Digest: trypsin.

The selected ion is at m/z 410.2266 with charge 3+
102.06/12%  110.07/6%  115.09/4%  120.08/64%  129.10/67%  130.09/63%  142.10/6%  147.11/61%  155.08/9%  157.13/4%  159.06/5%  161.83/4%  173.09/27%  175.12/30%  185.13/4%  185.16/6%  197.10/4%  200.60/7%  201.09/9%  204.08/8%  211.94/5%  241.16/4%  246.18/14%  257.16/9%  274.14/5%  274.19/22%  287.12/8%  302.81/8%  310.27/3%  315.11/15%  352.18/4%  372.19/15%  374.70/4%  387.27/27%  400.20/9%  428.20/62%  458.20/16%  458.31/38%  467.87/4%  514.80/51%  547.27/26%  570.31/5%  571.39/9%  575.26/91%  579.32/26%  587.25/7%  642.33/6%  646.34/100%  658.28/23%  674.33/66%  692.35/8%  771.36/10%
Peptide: AEGREDIAIVR
Confidence: confident, 99%
Modified residues: none | Calculated mass: 1227.6571 Da | Backbone bonds with an ion: 7 of 10 | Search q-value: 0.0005
Interpreted peaks:
102.06/12%[immonium E]  110.07/6%[n/a]  115.09/4%[n/a]  120.08/64%[n/a]  129.10/67%[n/a]  130.09/63%[n/a]  142.10/6%[n/a]  147.11/61%[n/a]  155.08/9%[n/a]  157.13/4%[n/a]  159.06/5%[n/a]  161.83/4%[n/a]  173.09/27%[a2]  175.12/30%[y1]  185.13/4%[n/a]  185.16/6%[n/a]  197.10/4%[n/a]  200.60/7%[n/a]  201.09/9%[b2]  204.08/8%[n/a]  211.94/5%[n/a]  241.16/4%[n/a]  246.18/14%[n/a]  257.16/9%[y2-NH3]  274.14/5%[n/a]  274.19/22%[y2]  287.12/8%[n/a]  302.81/8%[n/a]  310.27/3%[n/a]  315.11/15%[n/a]  352.18/4%[n/a]  372.19/15%[n/a]  374.70/4%[n/a]  387.27/27%[y3]  400.20/9%[n/a]  428.20/62%[n/a]  458.20/16%[int(GRED)]  458.31/38%[y4]  467.87/4%[n/a]  514.80/51%[y9²⁺]  547.27/26%[n/a]  570.31/5%[y10-H2O²⁺]  571.39/9%[y5]  575.26/91%[n/a]  579.32/26%[y10²⁺]  587.25/7%[n/a]  642.33/6%[n/a]  646.34/100%[n/a]  658.28/23%[b6]  674.33/66%[n/a]  692.35/8%[n/a]  771.36/10%[b7]